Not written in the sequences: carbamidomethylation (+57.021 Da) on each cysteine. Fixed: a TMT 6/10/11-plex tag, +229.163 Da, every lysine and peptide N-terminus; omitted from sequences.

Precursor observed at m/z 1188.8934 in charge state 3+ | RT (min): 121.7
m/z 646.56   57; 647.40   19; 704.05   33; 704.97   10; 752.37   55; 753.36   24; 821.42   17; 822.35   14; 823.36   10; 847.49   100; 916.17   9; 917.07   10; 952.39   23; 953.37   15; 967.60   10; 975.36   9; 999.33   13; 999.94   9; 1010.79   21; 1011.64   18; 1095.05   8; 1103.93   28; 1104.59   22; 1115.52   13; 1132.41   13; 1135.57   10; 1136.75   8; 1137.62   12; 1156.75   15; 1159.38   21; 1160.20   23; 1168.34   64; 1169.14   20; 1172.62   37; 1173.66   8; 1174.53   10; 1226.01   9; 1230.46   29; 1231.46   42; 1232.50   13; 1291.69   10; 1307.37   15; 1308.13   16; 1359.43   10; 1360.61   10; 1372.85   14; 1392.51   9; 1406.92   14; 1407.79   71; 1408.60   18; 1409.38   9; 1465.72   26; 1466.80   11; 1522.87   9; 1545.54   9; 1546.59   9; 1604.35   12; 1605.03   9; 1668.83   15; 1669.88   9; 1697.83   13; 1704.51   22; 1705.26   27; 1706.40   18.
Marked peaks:
821.42,y(5)
1291.69,y(7)
646.56,y(7)^2
1406.92,y(8)
704.05,y(8)^2
1668.83,y(10)
1010.79,y(13)^2
1103.93,y(15)^2
1168.34,y(16)^2
1226.01,y(17)^2
1307.37,y(18)^2
752.37,b(4)
952.39,b(6)
1115.52,b(7)
1230.46,b(8)
1359.43,b(9)
1545.54,b(11)
1137.62,b(17)^2
1372.85,b(19)^2
1465.72,b(21)^2
753.36,b(4) 13C
953.37,b(6) 13C
1360.61,b(9) 13C
1546.59,b(11) 13C
1669.88,y(10) 13C
Candidate peptides:
* EMFDAEYDEGESTYFDDLKGEMQK - firm, 99%
Calculated monoisotopic mass: 3563.6569 Da | Matched intensity: 43% | Bonds covered: 11 of 23 | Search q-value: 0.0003 | Taxon: Homo sapiens | Observed mass: 3563.658 Da | Stretches of unproven order: E1-D4, A5-E6, G10-E11, S12-Y14, F15-D16, L18-K19, G20-E21, M22-K24

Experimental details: Origin (species): Homo sapiens. The sample: fraction: 18. Digestion enzyme: trypsin. MS2 spectra: CID, acquired on Orbitrap Fusion Lumos. Fragment tolerance: 0.5 m/z.